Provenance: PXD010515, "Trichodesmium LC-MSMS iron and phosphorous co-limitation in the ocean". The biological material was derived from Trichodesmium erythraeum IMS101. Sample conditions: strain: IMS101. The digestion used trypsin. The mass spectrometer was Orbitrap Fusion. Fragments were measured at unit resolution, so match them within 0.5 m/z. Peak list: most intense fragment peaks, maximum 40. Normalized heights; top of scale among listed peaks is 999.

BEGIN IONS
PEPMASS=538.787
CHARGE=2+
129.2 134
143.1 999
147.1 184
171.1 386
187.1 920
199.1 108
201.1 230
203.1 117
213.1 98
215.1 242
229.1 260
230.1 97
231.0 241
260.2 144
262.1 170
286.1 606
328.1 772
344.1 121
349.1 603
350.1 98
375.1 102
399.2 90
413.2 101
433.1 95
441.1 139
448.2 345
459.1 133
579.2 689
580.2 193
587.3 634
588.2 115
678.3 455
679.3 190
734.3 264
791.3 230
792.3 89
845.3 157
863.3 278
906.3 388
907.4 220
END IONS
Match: GLDLVMVSDK
Conf.: 0.99
Modifications: none
Bonds covered: 8 of 9
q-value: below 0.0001
Protein match: Translation initiation factor IF-3 (infC, Q117J9)
Protein positions: 49-58
Species: Trichodesmium erythraeum
Precursor neutral mass: 1075.559 Da
Assignments: 147.1 = y1 | 262.1 = y2 | 349.1 = y3 | 448.2 = y4 | 579.2 = y5 | 678.3 = y6 | 791.3 = y7 | 906.3 = y8 | 171.1 = b2 | 286.1 = b3 | 399.2 = b4 | 143.1 = a2 | 350.1 = y3 isotope | 580.2 = y5 isotope | 679.3 = y6 isotope | 792.3 = y7 isotope | 907.4 = y8 isotope